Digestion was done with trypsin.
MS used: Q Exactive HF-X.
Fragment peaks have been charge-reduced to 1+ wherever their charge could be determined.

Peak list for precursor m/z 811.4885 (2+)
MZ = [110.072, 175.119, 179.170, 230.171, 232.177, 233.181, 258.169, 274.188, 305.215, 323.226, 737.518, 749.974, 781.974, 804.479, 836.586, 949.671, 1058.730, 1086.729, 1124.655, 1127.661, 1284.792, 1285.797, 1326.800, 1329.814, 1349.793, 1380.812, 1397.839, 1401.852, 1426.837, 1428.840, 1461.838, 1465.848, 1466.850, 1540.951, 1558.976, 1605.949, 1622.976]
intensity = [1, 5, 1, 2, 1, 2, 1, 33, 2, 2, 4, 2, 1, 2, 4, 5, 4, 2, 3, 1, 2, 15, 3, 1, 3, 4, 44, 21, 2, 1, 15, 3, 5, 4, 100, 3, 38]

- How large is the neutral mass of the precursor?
  1620.962 Da [(m/z − 1.00728) × 2].

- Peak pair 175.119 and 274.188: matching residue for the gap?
  Taking the difference yields 99.069, in agreement with valine (V), residue mass 99.068.

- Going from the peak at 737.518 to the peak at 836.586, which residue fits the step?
  Between the peaks lies a gap of 99.068, matching valine (V), for which the residue mass is 99.068.

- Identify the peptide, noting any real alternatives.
  [TMTpro]-K[TMTpro]VIHM[Oxidation]DVR
Estimated confidence: confident

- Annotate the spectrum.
  Imm-H (110.072), y1 (175.119), y2 (274.188), tag ion (305.215), b1 (737.518), b2 (836.586), b3 (949.671), a4 (1058.730), b4 (1086.729), b6-CH4SO (1284.792)